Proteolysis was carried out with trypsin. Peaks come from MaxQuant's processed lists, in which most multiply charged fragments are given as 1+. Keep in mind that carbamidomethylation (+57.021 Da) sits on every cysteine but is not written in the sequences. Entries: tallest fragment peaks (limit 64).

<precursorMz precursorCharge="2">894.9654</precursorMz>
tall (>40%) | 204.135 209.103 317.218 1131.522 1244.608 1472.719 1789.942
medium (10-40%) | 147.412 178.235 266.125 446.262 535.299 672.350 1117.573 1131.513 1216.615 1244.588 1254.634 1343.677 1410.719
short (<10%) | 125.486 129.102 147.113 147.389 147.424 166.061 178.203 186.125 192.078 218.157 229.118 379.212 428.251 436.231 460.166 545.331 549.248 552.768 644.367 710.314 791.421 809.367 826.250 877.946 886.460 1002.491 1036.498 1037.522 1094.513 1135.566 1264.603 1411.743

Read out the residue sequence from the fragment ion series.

The 2+ precursor ion, m/z 894.9654, has neutral mass 1787.916 Da.

Reading the y ions from the C-terminus, with water plus a proton (19.018) as the start:
y1 147.113: +128.095 = K
y2 204.135: +57.022 = G
y3 317.218: +113.083 = L/I
y4 446.262: +129.044 = E
y5 545.331: +99.069 = V
y(n) 1117.573: +572.242 = an unresolved gap
y(n) 1254.634: +137.061 = H
y(n) 1410.719: +156.085 = a gap, perhaps R, or G + V
Gap between the last y ion and the whole peptide (MH+): 378.20 = an unresolved gap

b ladder (N-terminus first), start = proton (1.007):
b2 209.103: +208.096 = a gap, perhaps A + H
b3 266.125: +57.022 = G
b4 379.212: +113.087 = L/I
b5 436.231: +57.019 = G
b6 535.299: +99.068 = V
b7 672.350: +137.051 = H
b(n) 1131.522: +459.172 = an unresolved gap
b(n) 1244.608: +113.086 = L/I
b(n) 1343.677: +99.069 = V
b(n) 1472.719: +129.042 = E
Taking water and the last b ion from MH+ leaves 298.19 = an unresolved gap

Combined: (208.096 Da)GLGVH(459.172 Da)LVELGK. These steps give only the mass of each gap. L is written for L/I.

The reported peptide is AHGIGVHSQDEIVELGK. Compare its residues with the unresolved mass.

AH accounts for the 208.096 gap (calc. 208.096).
SQDE accounts for the 459.172 gap (calc. 459.160).
Peptide mass: 1787.917 Da (calculated).

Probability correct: 99%
Ions assigned: b11 (1131.522), b14 (1472.719), b12 (1244.608), y3 (317.218), b2 (209.103), y2 (204.135), b3 (266.125), y4 (446.262), b13 (1343.677), b7 (672.350), b6 (535.299), y11 (1254.634), y13 (1410.719), y10 (1117.573), a12 (1216.615), y5 (545.331), y1-H2O (129.102), b5 (436.231), y1 (147.113), y4-H2O (428.251), parent-NH3²⁺ (886.460), b4 (379.212), a7 (644.367), int SQDE (460.166), y2-H2O (186.125), int VE (229.118)